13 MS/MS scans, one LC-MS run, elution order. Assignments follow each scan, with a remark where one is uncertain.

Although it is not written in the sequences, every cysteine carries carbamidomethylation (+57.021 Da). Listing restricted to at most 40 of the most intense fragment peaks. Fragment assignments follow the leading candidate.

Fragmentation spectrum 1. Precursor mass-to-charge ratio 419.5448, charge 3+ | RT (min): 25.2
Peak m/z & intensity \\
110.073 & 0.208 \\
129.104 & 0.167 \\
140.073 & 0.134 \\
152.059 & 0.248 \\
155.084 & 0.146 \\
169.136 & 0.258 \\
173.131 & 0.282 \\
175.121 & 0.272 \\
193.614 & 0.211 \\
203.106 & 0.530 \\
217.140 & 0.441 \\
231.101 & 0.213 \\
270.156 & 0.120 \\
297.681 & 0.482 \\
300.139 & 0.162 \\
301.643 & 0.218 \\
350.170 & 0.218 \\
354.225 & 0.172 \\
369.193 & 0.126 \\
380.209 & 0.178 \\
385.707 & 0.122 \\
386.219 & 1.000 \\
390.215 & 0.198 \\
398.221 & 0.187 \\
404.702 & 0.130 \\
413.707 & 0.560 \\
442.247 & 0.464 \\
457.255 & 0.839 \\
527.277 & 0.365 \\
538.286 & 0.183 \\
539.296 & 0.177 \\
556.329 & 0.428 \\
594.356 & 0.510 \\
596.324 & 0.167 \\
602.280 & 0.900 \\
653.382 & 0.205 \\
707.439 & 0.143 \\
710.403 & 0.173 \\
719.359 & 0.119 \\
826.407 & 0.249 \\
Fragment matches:
y1 +R 175.121
y4 +SAG 390.215
y5 +H 527.277
y7 +PW[Oxidation] 826.407
y7^2 413.707
b2 +TE 231.101
y7-H2O^2 404.702
a2 203.106
imm H 110.073
Call: TESLPW[Oxidation]HSAGR, likely, 70%

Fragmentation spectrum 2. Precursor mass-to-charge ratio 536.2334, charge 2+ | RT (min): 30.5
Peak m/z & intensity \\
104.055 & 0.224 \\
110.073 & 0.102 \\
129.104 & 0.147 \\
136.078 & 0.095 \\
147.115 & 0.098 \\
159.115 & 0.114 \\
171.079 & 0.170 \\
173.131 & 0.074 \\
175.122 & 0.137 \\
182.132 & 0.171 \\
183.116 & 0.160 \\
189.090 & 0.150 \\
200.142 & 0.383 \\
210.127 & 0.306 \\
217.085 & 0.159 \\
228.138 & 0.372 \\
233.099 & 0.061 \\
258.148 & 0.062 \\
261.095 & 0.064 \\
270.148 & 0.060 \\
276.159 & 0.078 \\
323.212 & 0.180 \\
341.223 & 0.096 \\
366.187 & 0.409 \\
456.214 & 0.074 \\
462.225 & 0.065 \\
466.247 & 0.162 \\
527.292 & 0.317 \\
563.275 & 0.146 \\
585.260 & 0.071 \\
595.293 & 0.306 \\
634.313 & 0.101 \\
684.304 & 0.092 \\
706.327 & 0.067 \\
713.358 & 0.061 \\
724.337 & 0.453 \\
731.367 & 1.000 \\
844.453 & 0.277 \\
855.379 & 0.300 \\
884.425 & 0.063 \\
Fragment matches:
y1 +R 175.122
y3 +YQ 466.247
y4 +E 595.293
y5 +E 724.337
y6 +M 855.379
b2 +N[Deamidated]T 217.085
y5-H2O 706.327
a2 189.090
imm M 104.055
imm Y 136.078
Call: N[Deamidated]TMEEYQR, very likely, 95%

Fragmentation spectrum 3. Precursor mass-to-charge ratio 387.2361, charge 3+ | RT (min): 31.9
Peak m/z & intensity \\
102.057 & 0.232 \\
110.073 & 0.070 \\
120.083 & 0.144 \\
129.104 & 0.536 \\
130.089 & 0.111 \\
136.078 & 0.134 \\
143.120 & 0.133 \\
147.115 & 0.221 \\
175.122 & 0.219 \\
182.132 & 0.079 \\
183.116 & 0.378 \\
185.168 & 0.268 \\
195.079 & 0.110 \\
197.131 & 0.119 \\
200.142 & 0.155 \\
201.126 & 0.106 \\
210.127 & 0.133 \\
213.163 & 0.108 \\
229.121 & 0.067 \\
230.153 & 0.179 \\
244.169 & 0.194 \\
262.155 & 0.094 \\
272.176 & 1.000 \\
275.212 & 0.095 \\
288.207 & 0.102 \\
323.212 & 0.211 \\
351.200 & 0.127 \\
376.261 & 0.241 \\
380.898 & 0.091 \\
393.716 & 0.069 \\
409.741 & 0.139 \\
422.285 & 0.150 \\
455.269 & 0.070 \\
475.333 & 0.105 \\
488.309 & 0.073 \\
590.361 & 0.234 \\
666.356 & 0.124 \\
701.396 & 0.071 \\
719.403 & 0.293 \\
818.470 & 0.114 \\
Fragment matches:
y1 +K 147.115
y2 +K 275.212
y3 +T 376.261
y4 +V 475.333
y5 +D 590.361
y6 +E 719.403
y7 +V 818.470
y7^2 409.741
y1-H2O 129.104
y1-NH3 130.089
y6-H2O 701.396
y6-H2O^2 351.200
b2-H2O 210.127
b3-H2O 323.212
b4-H2O 422.285
b6-H2O 666.356
a2 200.142
p-H2O^3 380.898
imm E 102.057
Call: QVIVEDVTKK selected as M+1, near certain, 99%
Protein's organism: Carnobacterium divergens

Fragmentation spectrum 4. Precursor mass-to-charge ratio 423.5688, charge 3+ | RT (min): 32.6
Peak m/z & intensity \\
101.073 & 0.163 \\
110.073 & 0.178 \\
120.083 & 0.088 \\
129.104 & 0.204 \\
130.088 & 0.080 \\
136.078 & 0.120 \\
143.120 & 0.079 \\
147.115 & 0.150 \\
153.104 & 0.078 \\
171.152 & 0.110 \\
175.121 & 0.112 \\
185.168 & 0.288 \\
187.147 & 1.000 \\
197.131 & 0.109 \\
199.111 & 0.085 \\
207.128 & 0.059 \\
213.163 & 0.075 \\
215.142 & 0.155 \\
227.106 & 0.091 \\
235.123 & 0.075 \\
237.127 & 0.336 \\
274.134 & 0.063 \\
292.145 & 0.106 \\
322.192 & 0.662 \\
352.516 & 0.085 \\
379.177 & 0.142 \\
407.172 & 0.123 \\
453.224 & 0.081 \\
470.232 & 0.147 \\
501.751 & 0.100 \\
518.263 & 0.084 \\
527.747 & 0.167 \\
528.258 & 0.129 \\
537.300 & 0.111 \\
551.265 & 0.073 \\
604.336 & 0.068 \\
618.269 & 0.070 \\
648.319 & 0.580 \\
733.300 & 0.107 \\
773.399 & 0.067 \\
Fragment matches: none made
Call: none found

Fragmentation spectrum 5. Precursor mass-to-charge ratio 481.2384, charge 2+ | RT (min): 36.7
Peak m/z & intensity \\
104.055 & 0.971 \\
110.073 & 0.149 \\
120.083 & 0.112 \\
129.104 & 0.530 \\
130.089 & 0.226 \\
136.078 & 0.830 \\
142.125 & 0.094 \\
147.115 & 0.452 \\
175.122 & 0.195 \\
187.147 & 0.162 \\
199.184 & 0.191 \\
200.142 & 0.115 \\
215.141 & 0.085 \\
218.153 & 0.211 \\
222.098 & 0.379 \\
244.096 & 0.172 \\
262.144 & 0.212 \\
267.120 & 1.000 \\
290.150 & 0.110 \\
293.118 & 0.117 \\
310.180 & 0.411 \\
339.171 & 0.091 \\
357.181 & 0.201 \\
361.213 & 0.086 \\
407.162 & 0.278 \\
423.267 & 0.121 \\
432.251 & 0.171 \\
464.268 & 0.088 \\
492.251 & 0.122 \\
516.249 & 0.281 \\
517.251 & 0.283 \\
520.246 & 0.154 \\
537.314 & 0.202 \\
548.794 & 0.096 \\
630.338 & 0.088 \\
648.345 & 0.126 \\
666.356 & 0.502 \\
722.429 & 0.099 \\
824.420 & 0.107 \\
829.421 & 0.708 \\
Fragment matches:
y1 +K 147.115
y2 +Y 310.180
y3 +L 423.267
y4 +N 537.314
y5 +E 666.356
y6 +Y 829.421
y1-H2O 129.104
y1-NH3 130.089
y5-H2O 648.345
a2 267.120
internal-EN 244.096
internal-YE 293.118
internal-ENL-H2O 339.171
internal-ENL 357.181
internal-YEN 407.162
internal-YENL 520.246
imm M 104.055
imm Y 136.078
Call: MYENLYK selected as M+1, near certain, 99%
Protein's organism: Carnobacterium divergens

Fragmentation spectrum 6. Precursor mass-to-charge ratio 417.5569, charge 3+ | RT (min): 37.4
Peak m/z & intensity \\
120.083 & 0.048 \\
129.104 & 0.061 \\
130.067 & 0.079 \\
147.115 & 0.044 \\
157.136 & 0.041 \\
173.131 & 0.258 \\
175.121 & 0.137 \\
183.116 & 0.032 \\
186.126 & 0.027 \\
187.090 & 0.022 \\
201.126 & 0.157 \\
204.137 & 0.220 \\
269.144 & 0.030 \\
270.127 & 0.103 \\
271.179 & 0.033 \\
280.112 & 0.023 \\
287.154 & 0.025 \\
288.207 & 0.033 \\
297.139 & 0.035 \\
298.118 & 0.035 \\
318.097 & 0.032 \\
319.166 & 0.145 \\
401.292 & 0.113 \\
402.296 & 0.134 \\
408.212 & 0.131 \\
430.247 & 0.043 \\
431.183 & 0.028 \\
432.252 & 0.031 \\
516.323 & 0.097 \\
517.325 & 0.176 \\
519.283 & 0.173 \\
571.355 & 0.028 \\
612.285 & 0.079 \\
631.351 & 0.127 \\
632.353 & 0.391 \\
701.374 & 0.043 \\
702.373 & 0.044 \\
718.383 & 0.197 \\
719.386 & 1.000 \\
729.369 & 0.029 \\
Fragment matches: none made
Call: unknown

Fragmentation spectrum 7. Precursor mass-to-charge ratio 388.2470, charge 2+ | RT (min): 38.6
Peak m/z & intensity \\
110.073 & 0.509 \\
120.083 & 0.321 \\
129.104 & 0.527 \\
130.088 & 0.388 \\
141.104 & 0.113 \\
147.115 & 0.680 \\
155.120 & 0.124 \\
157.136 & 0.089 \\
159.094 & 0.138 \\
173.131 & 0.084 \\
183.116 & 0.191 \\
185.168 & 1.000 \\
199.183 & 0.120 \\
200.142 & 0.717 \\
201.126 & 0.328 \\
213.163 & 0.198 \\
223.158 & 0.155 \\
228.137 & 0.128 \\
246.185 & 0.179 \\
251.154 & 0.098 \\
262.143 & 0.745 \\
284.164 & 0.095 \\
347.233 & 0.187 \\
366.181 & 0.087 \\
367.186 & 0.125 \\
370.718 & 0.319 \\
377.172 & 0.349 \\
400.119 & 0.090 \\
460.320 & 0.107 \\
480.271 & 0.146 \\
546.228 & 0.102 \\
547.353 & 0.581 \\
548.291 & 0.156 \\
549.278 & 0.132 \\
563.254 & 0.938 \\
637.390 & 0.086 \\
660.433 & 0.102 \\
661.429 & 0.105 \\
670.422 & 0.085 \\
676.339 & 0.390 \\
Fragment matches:
y1 +K 147.115
y2 +V 246.185
y3 +T 347.233
y4 +L 460.320
y5 +S 547.353
y6 +L 660.433
b2 +NL 228.137
y1-H2O 129.104
y1-NH3 130.088
a2 200.142
Call: NLSLTVK selected as M+1, near certain, 99%

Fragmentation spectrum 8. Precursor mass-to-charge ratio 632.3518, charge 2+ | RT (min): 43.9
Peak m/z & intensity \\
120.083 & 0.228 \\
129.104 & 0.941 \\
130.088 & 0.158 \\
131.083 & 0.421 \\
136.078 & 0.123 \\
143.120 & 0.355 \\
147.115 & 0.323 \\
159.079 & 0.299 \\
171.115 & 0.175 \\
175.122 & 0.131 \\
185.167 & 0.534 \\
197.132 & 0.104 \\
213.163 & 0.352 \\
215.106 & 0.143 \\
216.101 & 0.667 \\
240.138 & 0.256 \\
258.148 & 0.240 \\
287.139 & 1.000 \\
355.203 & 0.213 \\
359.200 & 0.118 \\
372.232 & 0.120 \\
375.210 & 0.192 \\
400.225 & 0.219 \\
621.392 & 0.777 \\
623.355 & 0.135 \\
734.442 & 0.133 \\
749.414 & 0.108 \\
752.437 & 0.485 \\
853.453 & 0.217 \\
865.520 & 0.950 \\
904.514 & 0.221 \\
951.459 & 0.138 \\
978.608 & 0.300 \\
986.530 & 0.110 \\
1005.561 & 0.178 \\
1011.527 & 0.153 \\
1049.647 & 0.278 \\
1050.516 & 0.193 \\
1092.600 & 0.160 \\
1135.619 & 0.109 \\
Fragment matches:
y1 +K 147.115
y8 904.514
y9 +T 1005.561
b2 +KE 258.148
y1-NH3 130.088
b2-H2O 240.138
Call: KETPIMMLTAK selected as M+1, toss-up, 40% / IVVDNIVM[Oxidation]SEK selected as M+1, long shot, 10%
Different peptides fit this precursor.

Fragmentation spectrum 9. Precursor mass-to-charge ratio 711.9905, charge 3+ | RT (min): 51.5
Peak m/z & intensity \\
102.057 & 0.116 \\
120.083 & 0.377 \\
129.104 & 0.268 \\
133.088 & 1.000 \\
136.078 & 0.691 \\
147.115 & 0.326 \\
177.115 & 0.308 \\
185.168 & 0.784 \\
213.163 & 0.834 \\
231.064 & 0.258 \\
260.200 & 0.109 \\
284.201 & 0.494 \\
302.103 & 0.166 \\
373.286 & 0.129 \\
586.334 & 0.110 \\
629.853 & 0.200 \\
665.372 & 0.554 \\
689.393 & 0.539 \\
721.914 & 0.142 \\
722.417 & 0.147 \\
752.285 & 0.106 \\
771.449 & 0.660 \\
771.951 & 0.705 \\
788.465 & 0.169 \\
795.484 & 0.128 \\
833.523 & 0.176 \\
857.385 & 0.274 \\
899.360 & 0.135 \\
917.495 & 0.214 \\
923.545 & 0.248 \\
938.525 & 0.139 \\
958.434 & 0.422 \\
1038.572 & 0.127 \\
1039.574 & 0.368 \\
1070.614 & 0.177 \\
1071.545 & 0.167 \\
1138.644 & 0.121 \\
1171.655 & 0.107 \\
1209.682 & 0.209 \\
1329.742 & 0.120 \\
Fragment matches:
y1 +K 147.115
y8 857.385
y9 +T 958.434
b7 899.360
y1-H2O 129.104
imm E 102.057
imm F 120.083
imm Y 136.078
Call: M[Oxidation]QDFDVFYLTGSDEHGQK selected as M+1, likely, 80%

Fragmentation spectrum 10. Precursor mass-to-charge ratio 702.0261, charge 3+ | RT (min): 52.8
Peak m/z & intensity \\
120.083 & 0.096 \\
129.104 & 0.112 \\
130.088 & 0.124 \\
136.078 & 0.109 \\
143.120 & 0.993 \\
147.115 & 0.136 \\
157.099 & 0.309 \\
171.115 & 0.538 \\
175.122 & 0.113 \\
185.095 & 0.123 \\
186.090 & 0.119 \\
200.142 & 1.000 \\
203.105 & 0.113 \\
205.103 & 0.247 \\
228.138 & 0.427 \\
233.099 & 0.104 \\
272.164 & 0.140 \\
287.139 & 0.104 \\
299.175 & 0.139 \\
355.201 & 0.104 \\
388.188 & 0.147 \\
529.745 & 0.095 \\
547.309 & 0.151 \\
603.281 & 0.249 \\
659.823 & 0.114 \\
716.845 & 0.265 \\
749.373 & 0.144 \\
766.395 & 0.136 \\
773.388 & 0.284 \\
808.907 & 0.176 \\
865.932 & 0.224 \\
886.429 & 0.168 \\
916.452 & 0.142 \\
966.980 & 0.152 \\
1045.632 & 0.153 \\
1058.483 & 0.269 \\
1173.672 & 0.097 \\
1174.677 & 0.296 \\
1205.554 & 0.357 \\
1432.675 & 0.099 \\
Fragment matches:
y1 +R 175.122
y5 547.309
y7 +SD 749.373
y8 +H 886.429
y10 +GD 1058.483
y10^2 529.745
y11 +F 1205.554
y11^2 603.281
y12^2 +I 659.823
y13 +N 1432.675
y13^2 716.845
y14^2 +L 773.388
y15^2 +A 808.907
y16^2 +N 865.932
y17^2 +T 916.452
y18^2 +T 966.980
b2 +AV 171.115
b3 +T 272.164
b4-H2O 355.201
a2 143.120
internal-TT-H2O 185.095
internal-NA 186.090
internal-LN-CO 200.142
internal-TT 203.105
internal-LN 228.138
internal-TNA 287.139
internal-NAL 299.175
internal-TTNA 388.188
imm F 120.083
Call: AVTTNALNIFGDHSDVMAAR selected as M+1, near certain, 99%
Protein's organism: Carnobacterium divergens

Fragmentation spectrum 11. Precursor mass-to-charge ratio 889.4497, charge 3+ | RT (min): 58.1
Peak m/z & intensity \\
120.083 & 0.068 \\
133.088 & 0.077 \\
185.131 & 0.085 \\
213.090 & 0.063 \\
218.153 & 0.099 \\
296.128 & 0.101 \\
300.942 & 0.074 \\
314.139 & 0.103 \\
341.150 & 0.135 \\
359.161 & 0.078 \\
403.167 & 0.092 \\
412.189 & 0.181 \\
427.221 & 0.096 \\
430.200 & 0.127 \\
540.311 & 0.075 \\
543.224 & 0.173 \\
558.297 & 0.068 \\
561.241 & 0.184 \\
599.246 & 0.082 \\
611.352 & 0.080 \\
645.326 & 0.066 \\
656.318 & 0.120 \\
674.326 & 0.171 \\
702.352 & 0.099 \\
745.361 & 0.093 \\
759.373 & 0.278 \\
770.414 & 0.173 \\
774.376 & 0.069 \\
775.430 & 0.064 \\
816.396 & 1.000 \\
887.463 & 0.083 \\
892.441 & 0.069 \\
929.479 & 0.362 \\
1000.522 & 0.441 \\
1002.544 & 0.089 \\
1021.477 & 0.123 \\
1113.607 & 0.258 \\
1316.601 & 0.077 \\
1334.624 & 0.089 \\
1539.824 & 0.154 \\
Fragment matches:
y2 +AK 218.153
y7 775.430
y10 +GAV 1002.544
b3-H2O 403.167
b11-NH3 1316.601
Call: EYQIGYDHVDLLESGAVDLETVAK selected as M+2, toss-up, 40% / EYQ[Deamidated]IGYDHVDLLESGAVDLETVAK selected as M+1, long shot, 10%
Either deamidation, or the instrument picked a heavier isotope.

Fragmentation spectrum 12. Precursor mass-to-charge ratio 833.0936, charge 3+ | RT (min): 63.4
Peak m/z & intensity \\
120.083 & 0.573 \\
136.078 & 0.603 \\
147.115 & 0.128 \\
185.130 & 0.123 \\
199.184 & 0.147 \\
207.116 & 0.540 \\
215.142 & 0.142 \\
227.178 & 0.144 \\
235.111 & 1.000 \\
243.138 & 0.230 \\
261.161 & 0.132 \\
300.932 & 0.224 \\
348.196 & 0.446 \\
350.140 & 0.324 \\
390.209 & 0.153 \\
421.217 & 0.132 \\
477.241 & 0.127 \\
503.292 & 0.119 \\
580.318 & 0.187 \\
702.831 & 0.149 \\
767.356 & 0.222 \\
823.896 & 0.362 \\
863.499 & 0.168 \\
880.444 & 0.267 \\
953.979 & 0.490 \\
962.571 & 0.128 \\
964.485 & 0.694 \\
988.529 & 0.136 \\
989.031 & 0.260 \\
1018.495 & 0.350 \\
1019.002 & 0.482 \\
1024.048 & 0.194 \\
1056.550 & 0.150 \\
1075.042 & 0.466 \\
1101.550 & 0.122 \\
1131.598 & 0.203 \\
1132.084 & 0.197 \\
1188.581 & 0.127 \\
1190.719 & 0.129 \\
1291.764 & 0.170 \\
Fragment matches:
y4 580.318
y8 964.485
y9 +H 1101.550
y10 +S 1188.581
y12^2 +SE 702.831
y13^2 +E 767.356
y14^2 +I 823.896
y15^2 +L 880.444
y16^2 +F 953.979
y17^2 +E 1018.495
y18^2 +L 1075.042
y19^2 +I 1131.598
b2 +YA 235.111
b3 +I 348.196
a2 207.116
internal-AI 185.130
internal-IL-CO 199.184
internal-LE-CO 215.142
internal-IL 227.178
internal-LE 243.138
internal-FL 261.161
internal-LEF 390.209
internal-ILEF 503.292
imm F 120.083
imm Y 136.078
y17^2 iso1 1019.002
Call: YAILEFLIESESHPTADEIYR selected as M+1, near certain, 99%

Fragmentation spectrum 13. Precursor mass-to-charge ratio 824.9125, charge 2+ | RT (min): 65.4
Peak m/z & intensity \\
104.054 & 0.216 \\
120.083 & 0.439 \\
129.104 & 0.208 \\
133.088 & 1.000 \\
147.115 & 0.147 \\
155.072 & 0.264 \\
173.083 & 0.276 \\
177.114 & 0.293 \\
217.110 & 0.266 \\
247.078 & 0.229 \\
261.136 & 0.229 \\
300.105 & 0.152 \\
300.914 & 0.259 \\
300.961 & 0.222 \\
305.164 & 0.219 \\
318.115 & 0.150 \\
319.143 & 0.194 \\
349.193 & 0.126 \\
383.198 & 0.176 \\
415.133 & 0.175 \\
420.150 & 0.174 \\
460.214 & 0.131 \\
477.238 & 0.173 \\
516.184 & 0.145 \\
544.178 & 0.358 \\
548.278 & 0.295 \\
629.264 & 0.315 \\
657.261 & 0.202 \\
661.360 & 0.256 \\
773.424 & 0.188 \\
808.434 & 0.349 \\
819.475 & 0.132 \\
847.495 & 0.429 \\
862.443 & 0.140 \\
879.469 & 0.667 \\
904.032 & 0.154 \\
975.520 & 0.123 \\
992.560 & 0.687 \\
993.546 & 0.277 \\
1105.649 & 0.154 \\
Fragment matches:
y1 +K 147.115
y4 +NSE 477.238
y5 +A 548.278
y6 +I 661.360
y7 +F 808.434
y8 +A 879.469
y9 +I 992.560
y10 +I 1105.649
b2 +MD 247.078
b3 +A 318.115
b4 +N[Ammonia-loss] 415.133
b5 +E 544.178
b6 +I 657.261
y1-H2O 129.104
y4-NH3 460.214
y8-NH3 862.443
y9-NH3 975.520
b3-H2O 300.105
a5 516.184
a6 629.264
imm M 104.054
imm F 120.083
Call: MDAN[Ammonia-loss]EIIAFIANSEK, likely, 75%

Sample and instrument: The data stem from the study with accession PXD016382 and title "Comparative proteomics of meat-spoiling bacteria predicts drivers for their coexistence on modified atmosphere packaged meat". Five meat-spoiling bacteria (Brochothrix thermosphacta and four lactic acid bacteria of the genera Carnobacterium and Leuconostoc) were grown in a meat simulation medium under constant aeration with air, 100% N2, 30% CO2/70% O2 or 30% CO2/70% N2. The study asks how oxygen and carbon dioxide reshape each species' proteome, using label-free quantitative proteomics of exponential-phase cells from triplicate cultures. Protein digestion was performed with trypsin. Instrument = Q Exactive HF-X; fragmentation = HCD.